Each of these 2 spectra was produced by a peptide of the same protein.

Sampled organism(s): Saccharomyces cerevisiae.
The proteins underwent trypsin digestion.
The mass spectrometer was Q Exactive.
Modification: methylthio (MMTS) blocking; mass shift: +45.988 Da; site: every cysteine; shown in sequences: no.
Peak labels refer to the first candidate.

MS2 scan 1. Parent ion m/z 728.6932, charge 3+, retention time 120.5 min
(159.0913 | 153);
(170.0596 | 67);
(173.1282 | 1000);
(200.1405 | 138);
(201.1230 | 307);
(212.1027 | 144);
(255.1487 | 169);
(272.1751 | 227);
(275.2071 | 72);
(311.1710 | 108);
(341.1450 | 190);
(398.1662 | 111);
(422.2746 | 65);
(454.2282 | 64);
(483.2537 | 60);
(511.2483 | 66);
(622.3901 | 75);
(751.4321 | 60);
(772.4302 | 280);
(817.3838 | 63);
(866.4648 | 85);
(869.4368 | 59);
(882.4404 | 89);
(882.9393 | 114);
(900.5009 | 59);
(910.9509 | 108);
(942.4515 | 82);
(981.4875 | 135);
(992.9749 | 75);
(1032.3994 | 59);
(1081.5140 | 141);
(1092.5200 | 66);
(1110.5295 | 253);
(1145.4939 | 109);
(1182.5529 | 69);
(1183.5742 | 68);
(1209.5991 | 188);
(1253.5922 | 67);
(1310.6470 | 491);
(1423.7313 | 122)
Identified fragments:
173.13	a2
201.12	b2
212.10	int(PN)
275.21	y2
341.15	int(PNE)
398.17	int(GPNE)
422.27	y3
454.23	int(PNEI)
622.39	y5
751.43	y6
866.46	y7
882.44	y15++
882.94	y15++ iso1
910.95	y16++
981.49	y8
1092.52	y9-H2O
1110.53	y9
1209.60	y10
1310.65	y11
1423.73	y12
Leading candidate: SLYGPNEITVEDDESLFKK
Estimated probability: 0.99

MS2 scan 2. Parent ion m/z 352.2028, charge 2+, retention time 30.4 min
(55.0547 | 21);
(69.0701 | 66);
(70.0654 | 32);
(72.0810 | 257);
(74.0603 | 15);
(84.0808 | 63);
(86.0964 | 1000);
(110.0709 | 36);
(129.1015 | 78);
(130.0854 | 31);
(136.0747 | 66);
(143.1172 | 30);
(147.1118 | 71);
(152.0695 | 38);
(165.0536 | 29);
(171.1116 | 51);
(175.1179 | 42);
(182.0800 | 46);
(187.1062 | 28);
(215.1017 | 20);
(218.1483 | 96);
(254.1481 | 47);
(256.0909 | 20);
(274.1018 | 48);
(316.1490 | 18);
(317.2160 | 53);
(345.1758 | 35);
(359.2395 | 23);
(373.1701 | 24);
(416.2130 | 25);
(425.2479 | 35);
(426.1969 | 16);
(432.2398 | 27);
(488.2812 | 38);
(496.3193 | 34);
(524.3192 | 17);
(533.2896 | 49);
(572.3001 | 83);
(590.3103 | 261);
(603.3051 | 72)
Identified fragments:
72.08	Imm-V
74.06	Imm-T
84.08	Imm-K-NH3
86.10	Imm-L/I
129.10	y1-H2O
130.09	y1-NH3
143.12	a2
147.11	y1
171.11	b2
187.11	int(DV-CO)
215.10	int(DV)
218.15	y2
254.15	b3-H2O
256.09	int(GTD-H2O)
274.10	int(GTD)
316.15	int(TDV)
317.22	y3
373.17	int(GTDV)
432.24	y4
533.29	y5
572.30	y6-H2O
590.31	y6
Leading candidate: IGTDVAK
Estimated probability: 0.99

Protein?
Calcium-transporting ATPase 1 (PMR1, P13586).

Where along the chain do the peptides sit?
SLYGPNEITVEDDESLFKK (69-87), IGTDVAK (700-706).

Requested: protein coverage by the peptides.
The sequence coverage is 26 of 950 residues, equal to 3%.